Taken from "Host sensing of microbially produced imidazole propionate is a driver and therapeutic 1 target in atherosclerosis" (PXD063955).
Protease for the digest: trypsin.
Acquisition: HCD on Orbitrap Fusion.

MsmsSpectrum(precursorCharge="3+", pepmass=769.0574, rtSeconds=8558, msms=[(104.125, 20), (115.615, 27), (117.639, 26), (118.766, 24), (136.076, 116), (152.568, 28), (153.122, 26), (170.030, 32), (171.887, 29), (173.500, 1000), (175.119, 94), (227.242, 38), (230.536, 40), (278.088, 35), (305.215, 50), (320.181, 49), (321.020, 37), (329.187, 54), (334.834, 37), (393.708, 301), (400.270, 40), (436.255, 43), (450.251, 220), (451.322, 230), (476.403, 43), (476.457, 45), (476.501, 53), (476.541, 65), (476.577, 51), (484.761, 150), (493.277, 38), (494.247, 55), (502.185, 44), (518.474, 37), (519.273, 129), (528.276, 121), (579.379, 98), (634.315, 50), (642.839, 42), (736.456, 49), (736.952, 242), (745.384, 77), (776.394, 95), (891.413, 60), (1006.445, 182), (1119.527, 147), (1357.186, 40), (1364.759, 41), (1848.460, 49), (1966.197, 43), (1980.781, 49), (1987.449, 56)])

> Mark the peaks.
175.119 = y1+ +R; 634.315 = y6+; 776.394 = y8+ +AA; 891.413 = y9+ +D; 1006.445 = y10+ +D; 1119.527 = y11+ +L; 329.187 = b3++ +[TMTpro]-HSQ; 393.708 = b4++ +E; 450.251 = b5++ +L; 320.181 = b3-H2O++; 484.761 = b6-H2O++; 528.276 = b7-H2O++; 305.215 = intact tag

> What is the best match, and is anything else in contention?
[TMTpro]-HSQELSSILDDAALSGSDR - 0.99

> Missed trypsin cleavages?
There are none.

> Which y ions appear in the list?
y1, y6, y8, y9, y10 and y11.